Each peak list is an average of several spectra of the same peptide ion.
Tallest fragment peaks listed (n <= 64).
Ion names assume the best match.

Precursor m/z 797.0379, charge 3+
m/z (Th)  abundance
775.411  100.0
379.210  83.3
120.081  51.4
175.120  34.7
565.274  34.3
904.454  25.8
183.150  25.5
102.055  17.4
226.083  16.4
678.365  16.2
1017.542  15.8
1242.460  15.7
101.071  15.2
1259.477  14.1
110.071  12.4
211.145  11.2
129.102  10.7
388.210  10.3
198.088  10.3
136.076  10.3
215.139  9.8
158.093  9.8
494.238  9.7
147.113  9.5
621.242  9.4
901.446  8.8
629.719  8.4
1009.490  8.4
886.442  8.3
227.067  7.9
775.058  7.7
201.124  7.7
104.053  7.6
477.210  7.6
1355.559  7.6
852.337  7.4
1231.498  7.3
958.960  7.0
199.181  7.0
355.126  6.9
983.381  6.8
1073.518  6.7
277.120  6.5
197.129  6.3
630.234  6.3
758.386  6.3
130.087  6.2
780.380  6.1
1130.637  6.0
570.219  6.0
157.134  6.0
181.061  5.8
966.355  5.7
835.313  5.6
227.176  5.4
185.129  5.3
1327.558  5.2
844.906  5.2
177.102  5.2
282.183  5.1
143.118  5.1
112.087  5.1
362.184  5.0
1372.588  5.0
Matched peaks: {"y1 +R": 175.120, "y3 +GF": 379.210, "y4 +D": 494.238, "y5 +A": 565.274, "y6 +I": 678.365, "y7 +P": 775.411, "y7^2": 388.210, "y8 +E": 904.454, "y9 +L": 1017.542, "y10 +L": 1130.637, "y14^2": 844.906, "y15^2 +I": 901.446, "y16^2 +D": 958.960, "y17^2 +T": 1009.490, "y18^2 +Q": 1073.518, "b7": 852.337, "b8 +M": 983.381, "b10 +FE": 1259.477, "b11 +L": 1372.588, "y1-NH3": 158.093, "y3-NH3": 362.184, "y4-NH3": 477.210, "y7-NH3": 758.386, "y8-H2O": 886.442, "b2-H2O": 226.083, "b2-NH3": 227.067, "b3-NH3": 355.126, "b5-H2O": 570.219, "b7-NH3": 835.313, "b8-NH3": 966.355, "b10-NH3": 1242.460, "b11-NH3": 1355.559, "a1": 101.071, "a10": 1231.498, "IA-CO internal": 157.134, "PI-CO internal": 183.150, "IA internal": 185.129, "LL-CO internal": 199.181, "PI internal": 211.145, "LL internal": 227.176, "FE internal": 277.120, "PIA internal": 282.183, "immonium E": 102.055, "immonium M": 104.053, "immonium R-NH3": 112.087, "immonium F": 120.081}
Best hit: QDQTDIEMFELLEPIADGFR and a sodium ion in place of a proton (+21.982 Da), position not fixed by the fragments [firm]
From protein: Catalase-peroxidase (katG, P13029)

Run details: The sample derives from Escherichia coli. How were the ions fragmented? By HCD.